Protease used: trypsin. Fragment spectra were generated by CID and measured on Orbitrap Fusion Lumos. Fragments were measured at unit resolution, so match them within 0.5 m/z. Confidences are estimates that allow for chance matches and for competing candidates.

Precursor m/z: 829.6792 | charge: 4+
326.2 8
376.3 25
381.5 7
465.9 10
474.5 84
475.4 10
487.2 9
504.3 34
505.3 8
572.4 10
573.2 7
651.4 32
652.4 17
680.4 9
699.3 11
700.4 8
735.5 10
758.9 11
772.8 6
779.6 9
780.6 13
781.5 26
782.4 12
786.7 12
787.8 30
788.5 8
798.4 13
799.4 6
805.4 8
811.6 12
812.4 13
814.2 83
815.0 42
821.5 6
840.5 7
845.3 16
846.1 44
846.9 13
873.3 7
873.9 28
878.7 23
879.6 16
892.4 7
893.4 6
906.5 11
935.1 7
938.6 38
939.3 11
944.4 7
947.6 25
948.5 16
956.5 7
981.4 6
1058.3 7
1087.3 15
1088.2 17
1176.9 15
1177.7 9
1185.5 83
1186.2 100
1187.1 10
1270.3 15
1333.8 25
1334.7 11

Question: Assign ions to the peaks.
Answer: y1 at 376.3, y2 at 504.3, y3 at 651.4, y3(2+) at 326.2, y4 at 779.6, y6 at 947.6, y6(2+) at 474.5, y12(2+) at 814.2, y13(2+) at 878.7, y16(3+) at 787.8, y19(3+) at 873.3, y20(3+) at 906.5, b4 at 487.2, b6 at 699.3, b7 at 798.4, b9 at 956.5, b13(2+) at 845.3, b17(2+) at 1087.3, b11-H2O or b19(2+) at 1185.5, y2 13C at 505.3, y3 13C at 652.4, b7 13C at 799.4, y6 13C at 948.5

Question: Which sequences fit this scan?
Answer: NNEELVVSASC[Carbamidomethyl]K[TMT6plex]EPEQEPVPAQFQK[TMT6plex]
Est. probability: 0.99
Lower-ranked matches: none

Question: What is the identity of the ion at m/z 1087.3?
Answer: Assignment for m/z 1087.3: b17(2+), i.e. the first 17 residues (NNEELVVSASCKEPEQE), charge 2+.

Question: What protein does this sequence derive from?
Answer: Zinc finger protein 512 (ZNF512, Q96ME7), residues 530 to 554.